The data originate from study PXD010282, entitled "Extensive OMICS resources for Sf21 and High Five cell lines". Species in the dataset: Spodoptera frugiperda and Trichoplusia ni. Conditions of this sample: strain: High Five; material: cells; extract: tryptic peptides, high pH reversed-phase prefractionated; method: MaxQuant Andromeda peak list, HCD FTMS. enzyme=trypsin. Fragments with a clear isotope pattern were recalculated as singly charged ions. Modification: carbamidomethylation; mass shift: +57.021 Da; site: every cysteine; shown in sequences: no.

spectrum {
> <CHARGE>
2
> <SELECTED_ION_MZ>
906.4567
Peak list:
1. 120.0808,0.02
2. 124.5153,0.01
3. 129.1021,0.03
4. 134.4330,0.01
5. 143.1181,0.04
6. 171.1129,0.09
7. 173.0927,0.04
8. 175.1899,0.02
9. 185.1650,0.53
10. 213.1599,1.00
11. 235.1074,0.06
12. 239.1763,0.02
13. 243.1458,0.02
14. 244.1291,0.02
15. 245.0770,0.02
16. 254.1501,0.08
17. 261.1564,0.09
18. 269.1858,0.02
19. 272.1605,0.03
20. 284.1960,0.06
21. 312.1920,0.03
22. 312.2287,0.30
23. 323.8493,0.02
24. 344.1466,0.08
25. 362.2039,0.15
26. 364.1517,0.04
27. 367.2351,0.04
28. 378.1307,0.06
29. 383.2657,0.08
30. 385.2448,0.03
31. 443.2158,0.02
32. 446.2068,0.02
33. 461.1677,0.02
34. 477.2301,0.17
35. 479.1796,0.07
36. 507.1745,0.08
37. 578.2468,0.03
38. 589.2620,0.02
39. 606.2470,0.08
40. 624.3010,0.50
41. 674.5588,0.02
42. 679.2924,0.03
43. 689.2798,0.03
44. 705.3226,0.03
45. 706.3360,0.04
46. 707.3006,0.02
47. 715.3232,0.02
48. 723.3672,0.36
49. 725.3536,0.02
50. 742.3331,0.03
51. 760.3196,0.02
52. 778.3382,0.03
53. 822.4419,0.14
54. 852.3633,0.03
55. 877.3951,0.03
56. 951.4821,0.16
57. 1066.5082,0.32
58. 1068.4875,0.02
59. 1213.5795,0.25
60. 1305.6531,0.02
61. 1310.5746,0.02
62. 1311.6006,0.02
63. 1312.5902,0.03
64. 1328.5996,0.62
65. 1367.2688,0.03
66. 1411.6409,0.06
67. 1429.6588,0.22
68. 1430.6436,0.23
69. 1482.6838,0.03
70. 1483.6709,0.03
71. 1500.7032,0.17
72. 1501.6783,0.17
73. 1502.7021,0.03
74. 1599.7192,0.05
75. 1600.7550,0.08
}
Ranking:
- VLVATN[Deamidated]FDEVVFDTNK - 99%
Mods: deamidation on N6; Calculated monoisotopic mass: 1810.8989 Da; Error: -0.0 ppm; Intensity explained: 82%; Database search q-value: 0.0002; Species: Trichoplusia ni; Neutral mass: 1810.899 Da; Order taken from the database: V1-L2, N15-K16
Fragment ions: 120.0808: imm. F | 129.1021: y1-H2O | 143.1181: int. VA-CO | 171.1129: int. VA | 173.0927: int. AT | 185.1650: a2 | 213.1599: b2 | 243.1458: y2-H2O | 244.1291: y2-NH3 | 245.0770: int. DE | 254.1501: int. VAT-H2O | 261.1564: y2 | 272.1605: int. VAT | 284.1960: int. LVA | 312.2287: b3 | 344.1466: int. DEV | 362.2039: y3 | 364.1517: int. TN[Deamidated]F | 378.1307: int. N[Deamidated]FD | 383.2657: b4 | 385.2448: int. LVAT | 443.2158: int. DEVV | 477.2301: y4 | 479.1796: int. TN[Deamidated]FD | 507.1745: int. N[Deamidated]FDE | 624.3010: y5 | 706.3360: y6-NH3 | 715.3232: y12++ | 723.3672: y6 | 742.3331: y13-NH3++ | 822.4419: y7 | 951.4821: y8 | 1066.5082: y9 | 1213.5795: y10 | 1328.5996: y11 | 1411.6409: y12-H2O | 1429.6588: y12 | 1482.6838: y13-H2O | 1483.6709: y13-NH3 | 1500.7032: y13